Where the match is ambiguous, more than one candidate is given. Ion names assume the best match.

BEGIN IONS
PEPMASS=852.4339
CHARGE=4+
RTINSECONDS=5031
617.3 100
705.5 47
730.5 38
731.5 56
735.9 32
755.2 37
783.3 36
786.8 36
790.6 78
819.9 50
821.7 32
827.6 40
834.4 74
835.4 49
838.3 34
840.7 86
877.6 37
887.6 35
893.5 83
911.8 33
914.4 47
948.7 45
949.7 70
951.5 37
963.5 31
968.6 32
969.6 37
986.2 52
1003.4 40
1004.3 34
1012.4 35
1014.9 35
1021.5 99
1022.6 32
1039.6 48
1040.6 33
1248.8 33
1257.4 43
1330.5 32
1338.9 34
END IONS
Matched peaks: 617.3 [y5], 730.5 [y6], 893.5 [y7], 914.4 [y15^2+], 968.6 [b9], 1039.6 [b10], 705.5 [b14^2+], 755.2 [b15^2+], 790.6 [b16^2+], 911.8 [b18^2+], 1040.6 [b10 iso1]
Best candidate: EFAIVALHSAPSDAVAEIN[+0.9840]SLYDVYLDVQQK
Chance of being right: 0.40
Alternative assignments: EFAIVALHSAPSDAVAEINSLYDVYLDVQQK picked at isotope +1, probability 0.15; another sequence or form, probability 0.45
Measured neutral mass: 3405.706 Da

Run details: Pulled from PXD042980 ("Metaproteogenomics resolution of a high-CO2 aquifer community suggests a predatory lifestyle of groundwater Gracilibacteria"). Sample details: organism: groundwater microbial community; material: filtered groundwater biomass; setting: high-CO2 cold-water geyser groundwater; extract: SDS protein extract, in-gel tryptic digest. The digesting enzyme was trypsin. The fragmentation method was CID, and the measurements were made on LTQ Orbitrap Elite. Low-resolution MS/MS; allow 0.5 m/z on fragment masses.